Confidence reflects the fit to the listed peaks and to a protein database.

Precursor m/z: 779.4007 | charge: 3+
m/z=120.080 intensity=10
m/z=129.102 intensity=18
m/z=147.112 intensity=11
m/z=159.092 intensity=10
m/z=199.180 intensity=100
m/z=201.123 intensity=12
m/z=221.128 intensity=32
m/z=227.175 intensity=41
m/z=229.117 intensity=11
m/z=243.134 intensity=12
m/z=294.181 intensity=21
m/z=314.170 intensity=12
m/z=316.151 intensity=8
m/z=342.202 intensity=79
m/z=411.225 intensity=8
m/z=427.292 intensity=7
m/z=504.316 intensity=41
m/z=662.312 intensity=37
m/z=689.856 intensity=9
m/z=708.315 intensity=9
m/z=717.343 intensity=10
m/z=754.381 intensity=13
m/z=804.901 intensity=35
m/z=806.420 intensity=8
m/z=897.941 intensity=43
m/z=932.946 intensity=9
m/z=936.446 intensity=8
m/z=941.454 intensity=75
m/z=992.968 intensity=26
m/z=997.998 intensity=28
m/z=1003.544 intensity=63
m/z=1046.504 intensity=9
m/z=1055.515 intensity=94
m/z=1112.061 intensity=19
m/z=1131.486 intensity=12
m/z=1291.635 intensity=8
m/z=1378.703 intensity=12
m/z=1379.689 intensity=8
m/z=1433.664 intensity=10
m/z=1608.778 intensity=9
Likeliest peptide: LLDLSWTESC[Carbamidomethyl]KPTATEPLFK
Assignment confidence: secure, 99%
Modifications: carbamidomethylation on C10; Chemical formula: C106H166N24O33S; Mass error: +1.4 ppm; Bond coverage: 12 of 19; Measured neutral mass: 2335.180 Da; Order taken from the database: S9-K11, P12-E16, P17-L18
Assigned peaks:
y1: 147.112
y2: 294.181
y4: 504.316
y9: 1003.544
y12: 1378.703
y12^2+: 689.856
y13^2+: 754.381
y14: 1608.778
y14^2+: 804.901
y15^2+: 897.941
y16^2+: 941.454
y17^2+: 997.998
y18^2+: 1055.515
y19^2+: 1112.061
b2: 227.175
b3: 342.202
y1-18: 129.102
y16-17^2+: 932.946
y18-18^2+: 1046.504
a2: 199.180
internal LS: 201.123
internal LD: 229.117
internal DLS: 316.151
F immonium: 120.080
W immonium: 159.092

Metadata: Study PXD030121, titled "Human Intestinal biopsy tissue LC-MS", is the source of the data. Derived from Homo sapiens. The sample: material: colon biopsy tissue; clinical group: severe ulcerative colitis; treatment: none (no infliximab history). Proteolysis was carried out with trypsin. Recorded with HCD fragmentation (instrument: Orbitrap Exploris 480).